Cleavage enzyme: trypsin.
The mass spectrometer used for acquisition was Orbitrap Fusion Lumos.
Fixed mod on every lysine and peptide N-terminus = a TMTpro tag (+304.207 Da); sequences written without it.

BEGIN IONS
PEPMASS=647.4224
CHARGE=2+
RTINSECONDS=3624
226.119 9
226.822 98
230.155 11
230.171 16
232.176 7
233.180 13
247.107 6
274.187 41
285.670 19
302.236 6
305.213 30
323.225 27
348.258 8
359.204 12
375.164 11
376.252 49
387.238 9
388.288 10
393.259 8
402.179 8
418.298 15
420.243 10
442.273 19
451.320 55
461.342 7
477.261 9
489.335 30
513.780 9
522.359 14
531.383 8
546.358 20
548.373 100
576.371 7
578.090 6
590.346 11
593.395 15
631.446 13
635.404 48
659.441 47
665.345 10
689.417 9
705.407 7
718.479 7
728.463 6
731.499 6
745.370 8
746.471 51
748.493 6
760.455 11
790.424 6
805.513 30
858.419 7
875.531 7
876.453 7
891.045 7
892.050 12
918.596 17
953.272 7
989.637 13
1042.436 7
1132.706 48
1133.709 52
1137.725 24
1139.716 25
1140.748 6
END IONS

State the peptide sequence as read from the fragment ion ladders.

Precursor at m/z 647.4224 and 2+, hence neutral mass 1292.830 Da.

Take water plus a proton (19.018) as the start and read the y series from the C-terminus:
y1 451.320: +432.302 = K(+304.21)
y2 548.373: +97.053 = P
y3 635.404: +87.031 = S
y4 748.493: +113.089 = L/I
y5 805.513: +57.020 = G
y6 918.596: +113.083 = L/I
What remains between the final y ion and the whole peptide (MH+)? 375.24 = A with the terminal +304.21

b ladder (N-terminus first), start = proton (1.007):
b1 376.252: +375.245 = A with the terminal +304.21
b2 489.335: +113.083 = L/I
b3 546.358: +57.023 = G
b4 659.441: +113.083 = L/I
b5 746.471: +87.030 = S
Remainder from the last b ion to MH+ minus water: 529.36 = a mass that would fit K(+304.21) + P

Assigned peptide ALGLSPK, theoretical mass 1292.831 Da. Note that the steps do not separate L from I.

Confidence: confident
Identified fragments: 451.320 = y1+ | 548.373 = y2+ | 635.404 = y3+ | 748.493 = y4+ | 805.513 = y5+ | 918.596 = y6+ | 376.252 = b1+ | 489.335 = b2+ | 546.358 = b3+ | 659.441 = b4+ | 746.471 = b5+ | 728.463 = b5-H2O+ | 348.258 = a1+ | 461.342 = a2+ | 631.446 = a4+ | 718.479 = a5+ | 305.213 = whole tag